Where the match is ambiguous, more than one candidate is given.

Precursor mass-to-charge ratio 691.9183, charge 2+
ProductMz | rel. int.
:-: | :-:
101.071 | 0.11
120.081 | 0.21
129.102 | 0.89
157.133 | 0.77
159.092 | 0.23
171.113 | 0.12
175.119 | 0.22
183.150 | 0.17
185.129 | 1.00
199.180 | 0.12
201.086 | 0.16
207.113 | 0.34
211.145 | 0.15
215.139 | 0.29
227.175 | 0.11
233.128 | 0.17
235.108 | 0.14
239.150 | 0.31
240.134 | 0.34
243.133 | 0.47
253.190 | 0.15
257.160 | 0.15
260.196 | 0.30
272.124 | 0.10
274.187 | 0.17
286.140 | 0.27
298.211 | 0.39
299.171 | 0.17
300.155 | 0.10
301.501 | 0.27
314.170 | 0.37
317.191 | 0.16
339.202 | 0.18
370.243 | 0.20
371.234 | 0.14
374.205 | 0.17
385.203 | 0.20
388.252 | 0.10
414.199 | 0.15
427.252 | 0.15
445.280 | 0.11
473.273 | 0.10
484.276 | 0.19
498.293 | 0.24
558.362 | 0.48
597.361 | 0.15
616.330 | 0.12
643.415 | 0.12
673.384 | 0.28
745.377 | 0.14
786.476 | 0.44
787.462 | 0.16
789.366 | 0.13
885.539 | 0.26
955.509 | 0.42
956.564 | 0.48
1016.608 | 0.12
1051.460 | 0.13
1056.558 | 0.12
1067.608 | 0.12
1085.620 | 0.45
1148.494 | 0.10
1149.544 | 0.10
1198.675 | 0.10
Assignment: ALIEAVIDGLQKL
Confidence: 99%
Modifications: none | Elemental formula: C63H111N15O19 | Precursor error: +2.9 ppm | Bond coverage: 9 of 12 | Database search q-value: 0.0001 | From protein: DUF742 domain-containing protein (OGH68_12050, A0ABY6I587) | Organism: Streptomyces peucetius | Observed mass: 1381.822 Da | Residues whose order the peaks leave open: A1-L2, G9-L10, K12-L13
Peak annotations: 101.071: immonium Q | 157.133: a2 | 185.129: b2 | 260.196: y2 | 286.140: int(IDG) | 298.211: b3 | 299.171: int(GLQ) | 300.155: int(EAV) | 314.170: int(IEA) | 370.243: y3-H2O | 371.234: y3-NH3 | 388.252: y3 | 414.199: int(DGLQ) | 427.252: b4 | 498.293: b5 | 558.362: y5 | 597.361: b6 | 673.384: y6 | 786.476: y7 | 885.539: y8 | 956.564: y9 | 1067.608: y10-H2O | 1085.620: y10

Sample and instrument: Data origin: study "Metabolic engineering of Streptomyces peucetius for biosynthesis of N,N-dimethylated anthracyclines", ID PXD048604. Sample origin: Streptomyces peucetius subsp. caesius. Digestion protease: trypsin. Fragmentation: HCD; instrument: Q Exactive HF.